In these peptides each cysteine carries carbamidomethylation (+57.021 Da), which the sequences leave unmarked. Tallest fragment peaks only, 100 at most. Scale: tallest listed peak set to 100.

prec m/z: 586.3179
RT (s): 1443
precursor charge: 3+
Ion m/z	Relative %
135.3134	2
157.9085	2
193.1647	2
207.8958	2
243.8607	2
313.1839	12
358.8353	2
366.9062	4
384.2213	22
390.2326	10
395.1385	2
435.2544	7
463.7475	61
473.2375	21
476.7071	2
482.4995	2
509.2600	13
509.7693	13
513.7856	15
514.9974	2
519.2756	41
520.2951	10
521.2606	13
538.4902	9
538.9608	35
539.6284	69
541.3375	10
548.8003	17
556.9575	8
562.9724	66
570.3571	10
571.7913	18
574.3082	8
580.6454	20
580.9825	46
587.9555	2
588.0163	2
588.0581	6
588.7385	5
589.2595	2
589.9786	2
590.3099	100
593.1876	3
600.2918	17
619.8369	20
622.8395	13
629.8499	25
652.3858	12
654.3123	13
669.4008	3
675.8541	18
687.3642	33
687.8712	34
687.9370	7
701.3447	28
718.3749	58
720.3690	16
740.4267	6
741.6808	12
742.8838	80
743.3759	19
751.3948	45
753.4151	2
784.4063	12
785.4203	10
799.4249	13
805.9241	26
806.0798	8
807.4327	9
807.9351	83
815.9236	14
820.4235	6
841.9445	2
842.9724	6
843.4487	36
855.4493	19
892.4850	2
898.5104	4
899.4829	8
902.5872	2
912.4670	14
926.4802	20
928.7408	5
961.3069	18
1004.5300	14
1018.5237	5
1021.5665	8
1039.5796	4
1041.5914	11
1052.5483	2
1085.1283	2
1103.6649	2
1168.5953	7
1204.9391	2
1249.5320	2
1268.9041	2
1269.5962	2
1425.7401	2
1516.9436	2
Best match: AAIQDKIDALQAEKDK 99%
PTMs: none; Molecular formula: C75H129N21O27; Mass error: -2.7 ppm; Cleavages seen: 13 of 15; Precursor neutral mass: 1755.932 Da
Ions assigned: y5 = 590.3099, y14++ = 807.9351, y13-NH3++ = 742.8838, b9++ = 463.7475, y6 = 718.3749, y13++ = 751.3948, y4 = 519.2756, y15++ = 843.4487, y14+++ = 538.9608, y12++ isotope = 687.8712, y12++ = 687.3642, y6-NH3 = 701.3447, b15++ = 805.9241, y11++ = 629.8499, b4 = 384.2213, precursor-NH3+++ = 580.6454, b12++ = 619.8369, b9 = 926.4802, b8 = 855.4493, b13-NH3++ = 675.8541, y9++ = 509.2600, y14-NH3++ = 799.4249, AIQ internal = 313.1839, y3 = 390.2326, b10++ = 520.2951, b10-H2O = 1021.5665, b7 = 740.4267, b10 = 1039.5796

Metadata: Source organism: Mycobacterium phage Bxb1. The enzyme used for digestion was trypsin. The experiment used timsTOF Pro 2 as its mass spectrometer.